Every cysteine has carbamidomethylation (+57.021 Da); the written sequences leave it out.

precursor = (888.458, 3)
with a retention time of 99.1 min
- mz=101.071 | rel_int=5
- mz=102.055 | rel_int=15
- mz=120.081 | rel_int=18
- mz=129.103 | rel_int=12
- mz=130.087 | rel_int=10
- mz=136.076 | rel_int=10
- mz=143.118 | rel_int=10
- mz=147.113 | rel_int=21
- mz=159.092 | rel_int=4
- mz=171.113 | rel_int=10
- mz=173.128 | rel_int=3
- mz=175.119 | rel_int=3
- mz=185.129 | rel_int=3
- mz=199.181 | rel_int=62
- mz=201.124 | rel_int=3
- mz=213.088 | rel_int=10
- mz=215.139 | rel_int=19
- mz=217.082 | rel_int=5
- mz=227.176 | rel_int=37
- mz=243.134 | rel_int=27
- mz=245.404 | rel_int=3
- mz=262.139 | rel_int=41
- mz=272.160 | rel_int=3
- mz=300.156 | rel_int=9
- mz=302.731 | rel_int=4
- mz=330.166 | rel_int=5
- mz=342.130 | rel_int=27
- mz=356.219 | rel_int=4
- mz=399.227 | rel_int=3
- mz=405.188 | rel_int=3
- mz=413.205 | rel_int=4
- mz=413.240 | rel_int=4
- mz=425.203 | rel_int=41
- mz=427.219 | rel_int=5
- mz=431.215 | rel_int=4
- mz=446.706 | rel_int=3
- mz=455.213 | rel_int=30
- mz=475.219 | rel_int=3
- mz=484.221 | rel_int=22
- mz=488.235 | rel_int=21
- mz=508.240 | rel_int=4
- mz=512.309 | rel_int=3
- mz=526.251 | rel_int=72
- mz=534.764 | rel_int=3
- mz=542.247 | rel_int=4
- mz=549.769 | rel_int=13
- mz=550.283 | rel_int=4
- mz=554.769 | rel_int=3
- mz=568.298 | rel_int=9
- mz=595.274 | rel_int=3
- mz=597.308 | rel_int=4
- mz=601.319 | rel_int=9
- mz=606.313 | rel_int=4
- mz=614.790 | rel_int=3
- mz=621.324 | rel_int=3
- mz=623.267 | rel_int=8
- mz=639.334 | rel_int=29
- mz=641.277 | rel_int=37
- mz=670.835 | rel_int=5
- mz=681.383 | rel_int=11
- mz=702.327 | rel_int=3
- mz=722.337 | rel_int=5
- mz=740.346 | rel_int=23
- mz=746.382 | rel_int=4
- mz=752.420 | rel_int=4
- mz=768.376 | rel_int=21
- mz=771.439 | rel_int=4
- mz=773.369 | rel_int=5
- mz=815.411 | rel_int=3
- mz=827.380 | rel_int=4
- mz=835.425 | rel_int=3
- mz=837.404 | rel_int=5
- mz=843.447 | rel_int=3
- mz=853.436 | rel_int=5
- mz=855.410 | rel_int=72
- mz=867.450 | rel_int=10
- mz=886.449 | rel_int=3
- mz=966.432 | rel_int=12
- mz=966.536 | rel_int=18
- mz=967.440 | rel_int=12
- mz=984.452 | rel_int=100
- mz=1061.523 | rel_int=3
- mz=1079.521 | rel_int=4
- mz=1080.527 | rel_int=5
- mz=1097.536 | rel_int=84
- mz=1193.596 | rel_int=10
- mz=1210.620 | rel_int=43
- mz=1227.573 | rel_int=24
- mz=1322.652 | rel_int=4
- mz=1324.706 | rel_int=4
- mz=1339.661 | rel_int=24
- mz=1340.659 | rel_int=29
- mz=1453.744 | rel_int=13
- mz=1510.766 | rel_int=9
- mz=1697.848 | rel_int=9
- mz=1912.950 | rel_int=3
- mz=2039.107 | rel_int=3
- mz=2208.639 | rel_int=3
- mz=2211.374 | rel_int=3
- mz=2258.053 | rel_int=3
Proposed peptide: LLPDEIADVSTGLELLESEITYDK - firm, 99%
Modified residues: none; Molecular formula: C118H191N25O44; Explained intensity: 79%; Bond coverage: 17 of 23; From protein: Plasminogen activator inhibitor 2 (SERPINB2, P05120); Residues: 267-290; Precursor neutral mass: 2662.352 Da
Peak annotations:
| m/z | ion |
|---|---|
| 147.113 | y1 |
| 262.139 | y2 |
| 425.203 | y3 |
| 526.251 | y4 |
| 639.334 | y5 |
| 768.376 | y6 |
| 855.410 | y7 |
| 984.452 | y8 |
| 1097.536 | y9 |
| 1210.620 | y10 |
| 1339.661 | y11 |
| 1697.848 | y15 |
| 227.176 | b2 |
| 568.298 | b5 |
| 681.383 | b6 |
| 752.420 | b7 |
| 867.450 | b8 |
| 1324.706 | b13 |
| 1453.744 | b14 |
| 129.103 | y1-H2O |
| 130.087 | y1-NH3 |
| 508.240 | y4-H2O |
| 621.324 | y5-H2O |
| 837.404 | y7-H2O |
| 966.432 | y8-H2O |
| 484.221 | y8-NH3++ |
| 1079.521 | y9-H2O |
| 746.382 | y13-H2O++ |
| 550.283 | b5-H2O |
| 1193.596 | b12-H2O |
| 199.181 | a2 |
| 143.118 | int GL-CO |
| 171.113 | int GL |
| 185.129 | int IA |
| 213.088 | int PD |
| 215.139 | int IT |
| 217.082 | int ES |
| 243.134 | int EI |
| 272.160 | int TGL |
| 300.156 | int IAD |
| 330.166 | int LES |
| 342.130 | int PDE |
| 356.219 | int LEL |
| 399.227 | int IADV |
| 413.240 | int GLEL |
| 431.215 | int SEIT |
| 455.213 | int LPDE |
| 641.277 | int PDEIAD |
| 102.055 | immonium E |
| 136.076 | immonium Y |
| 967.440 | y8-H2O isotope |
| 1080.527 | y9-H2O isotope |
| 1340.659 | y11 isotope |

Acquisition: Source species: Homo sapiens. Sample details: material: saliva; clinical group: healthy; fraction: 7. The fragments were produced by HCD.